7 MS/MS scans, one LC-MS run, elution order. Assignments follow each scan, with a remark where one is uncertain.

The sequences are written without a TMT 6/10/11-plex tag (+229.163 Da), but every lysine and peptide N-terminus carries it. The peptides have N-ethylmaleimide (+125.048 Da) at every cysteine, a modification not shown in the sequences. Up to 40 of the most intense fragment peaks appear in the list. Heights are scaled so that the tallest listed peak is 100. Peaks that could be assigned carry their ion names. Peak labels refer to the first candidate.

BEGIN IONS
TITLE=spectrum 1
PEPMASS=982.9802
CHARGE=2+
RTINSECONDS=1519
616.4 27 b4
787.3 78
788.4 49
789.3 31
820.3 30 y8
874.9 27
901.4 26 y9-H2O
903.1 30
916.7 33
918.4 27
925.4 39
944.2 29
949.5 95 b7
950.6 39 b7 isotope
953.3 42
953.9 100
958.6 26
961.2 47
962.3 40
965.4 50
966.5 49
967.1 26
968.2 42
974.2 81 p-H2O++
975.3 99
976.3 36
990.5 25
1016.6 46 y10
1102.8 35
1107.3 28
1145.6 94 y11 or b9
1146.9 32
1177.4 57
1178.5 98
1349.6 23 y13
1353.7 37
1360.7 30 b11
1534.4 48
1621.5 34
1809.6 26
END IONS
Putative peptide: SSIVM(ox)GEPVSQSSNSNP (very likely)
Modified residues: oxidation on M5
Monoisotopic mass: 1963.9360 Da
Backbone bonds with an ion: 4 of 16
Observed mass: 1963.946 Da

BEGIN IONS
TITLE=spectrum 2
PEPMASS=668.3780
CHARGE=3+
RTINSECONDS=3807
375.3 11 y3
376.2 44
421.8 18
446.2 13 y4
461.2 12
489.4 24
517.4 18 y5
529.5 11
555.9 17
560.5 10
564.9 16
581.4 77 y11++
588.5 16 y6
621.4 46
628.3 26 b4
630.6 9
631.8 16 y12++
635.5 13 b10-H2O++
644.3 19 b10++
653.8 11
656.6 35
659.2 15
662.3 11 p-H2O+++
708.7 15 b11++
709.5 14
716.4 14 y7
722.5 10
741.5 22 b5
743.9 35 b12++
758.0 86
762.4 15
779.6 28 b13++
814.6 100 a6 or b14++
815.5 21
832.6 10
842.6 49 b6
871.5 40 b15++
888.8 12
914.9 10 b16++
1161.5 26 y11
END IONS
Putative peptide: DIAVLTPYNAQAAAISR (near certain)
Modified residues: only the fixed ones
Monoisotopic mass: 2002.1050 Da
Backbone bonds with an ion: 10 of 16
Observed mass: 2002.112 Da

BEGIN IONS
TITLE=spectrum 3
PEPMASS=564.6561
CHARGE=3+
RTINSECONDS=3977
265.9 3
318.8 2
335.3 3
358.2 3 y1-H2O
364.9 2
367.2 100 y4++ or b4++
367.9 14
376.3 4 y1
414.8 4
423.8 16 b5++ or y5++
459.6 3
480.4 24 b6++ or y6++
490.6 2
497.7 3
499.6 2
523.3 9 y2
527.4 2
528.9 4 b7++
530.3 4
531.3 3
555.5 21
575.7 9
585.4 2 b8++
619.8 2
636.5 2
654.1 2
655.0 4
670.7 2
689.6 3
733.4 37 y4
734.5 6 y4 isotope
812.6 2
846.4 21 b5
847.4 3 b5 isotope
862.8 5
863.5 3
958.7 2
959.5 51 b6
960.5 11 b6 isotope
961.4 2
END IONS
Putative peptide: SSCTIIPLM(ox)K (near certain)
Modified residues: oxidation on M9
Monoisotopic mass: 1690.9403 Da
Backbone bonds with an ion: 5 of 9
Observed mass: 1690.946 Da

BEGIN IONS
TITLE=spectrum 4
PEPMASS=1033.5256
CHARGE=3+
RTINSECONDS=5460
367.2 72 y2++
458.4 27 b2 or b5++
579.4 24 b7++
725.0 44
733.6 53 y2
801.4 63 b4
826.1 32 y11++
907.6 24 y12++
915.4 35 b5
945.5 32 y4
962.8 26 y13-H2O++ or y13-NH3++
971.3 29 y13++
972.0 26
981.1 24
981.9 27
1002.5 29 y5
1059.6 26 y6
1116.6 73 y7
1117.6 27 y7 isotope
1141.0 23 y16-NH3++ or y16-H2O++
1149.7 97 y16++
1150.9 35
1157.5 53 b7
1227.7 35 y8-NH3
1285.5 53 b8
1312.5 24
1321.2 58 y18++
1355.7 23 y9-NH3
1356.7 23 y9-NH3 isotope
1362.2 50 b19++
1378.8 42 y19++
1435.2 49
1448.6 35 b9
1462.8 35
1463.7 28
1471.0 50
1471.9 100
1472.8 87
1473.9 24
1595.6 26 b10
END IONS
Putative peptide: IDCDNLEQYFMQQGGGPDKK (near certain)
Modified residues: only the fixed ones
Monoisotopic mass: 3097.5457 Da
Backbone bonds with an ion: 14 of 19
Observed mass: 3097.555 Da

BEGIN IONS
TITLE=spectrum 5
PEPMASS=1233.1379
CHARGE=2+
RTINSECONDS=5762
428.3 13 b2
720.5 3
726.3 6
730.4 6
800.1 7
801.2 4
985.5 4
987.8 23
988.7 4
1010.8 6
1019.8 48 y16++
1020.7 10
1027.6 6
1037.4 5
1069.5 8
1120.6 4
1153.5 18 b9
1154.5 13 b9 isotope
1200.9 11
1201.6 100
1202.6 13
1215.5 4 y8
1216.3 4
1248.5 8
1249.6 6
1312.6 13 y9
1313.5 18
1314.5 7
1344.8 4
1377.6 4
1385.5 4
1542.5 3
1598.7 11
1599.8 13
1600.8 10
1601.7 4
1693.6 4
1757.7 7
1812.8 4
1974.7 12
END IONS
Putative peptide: VVPPSPMTDPTMLTDM(ox)MK (long shot); else VVPPSPMTDPTM(ox)LTDMMK (long shot); else VVPPSPMTDPTMLTDMM(ox)K (long shot)
Localization is not certain.
Observed mass: 2464.261 Da

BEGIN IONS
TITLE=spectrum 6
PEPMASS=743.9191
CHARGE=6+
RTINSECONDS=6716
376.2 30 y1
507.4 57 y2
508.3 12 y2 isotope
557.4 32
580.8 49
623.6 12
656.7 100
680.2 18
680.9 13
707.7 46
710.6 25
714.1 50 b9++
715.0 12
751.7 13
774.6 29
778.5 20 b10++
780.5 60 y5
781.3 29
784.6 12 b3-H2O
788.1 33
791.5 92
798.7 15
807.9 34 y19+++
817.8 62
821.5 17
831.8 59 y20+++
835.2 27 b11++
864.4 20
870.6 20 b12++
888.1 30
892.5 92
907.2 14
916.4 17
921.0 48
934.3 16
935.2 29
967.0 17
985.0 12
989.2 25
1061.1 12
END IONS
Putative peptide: QSKPVTTPEEIAQVATISANGDKDIGNIISDAMK (very likely)
Modified residues: only the fixed ones
Monoisotopic mass: 4457.4499 Da
Backbone bonds with an ion: 9 of 33
Observed mass: 4457.471 Da

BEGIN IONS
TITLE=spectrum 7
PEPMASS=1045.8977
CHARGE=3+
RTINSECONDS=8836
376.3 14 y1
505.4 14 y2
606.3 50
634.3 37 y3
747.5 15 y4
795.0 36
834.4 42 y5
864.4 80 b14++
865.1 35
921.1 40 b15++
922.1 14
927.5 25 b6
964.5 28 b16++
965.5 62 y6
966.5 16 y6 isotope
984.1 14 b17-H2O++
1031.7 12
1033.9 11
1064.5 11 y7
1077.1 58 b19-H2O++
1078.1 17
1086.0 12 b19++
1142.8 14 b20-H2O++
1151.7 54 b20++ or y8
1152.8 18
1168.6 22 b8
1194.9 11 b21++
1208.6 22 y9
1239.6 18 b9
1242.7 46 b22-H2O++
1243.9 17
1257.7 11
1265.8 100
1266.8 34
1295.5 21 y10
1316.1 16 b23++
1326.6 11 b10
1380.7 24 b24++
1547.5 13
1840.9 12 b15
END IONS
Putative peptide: IVCSGLLQASSSNLISGSVMSIEEK (near certain)
Modified residues: only the fixed ones
Monoisotopic mass: 3134.6609 Da
Backbone bonds with an ion: 14 of 24
Observed mass: 3134.671 Da

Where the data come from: Sampled organism(s): Mus musculus. Peptides were produced with trypsin as the protease. The fragmentation method was CID, and the measurements were made on LTQ Orbitrap Velos. Expect fragment mass errors of up to 0.5 m/z.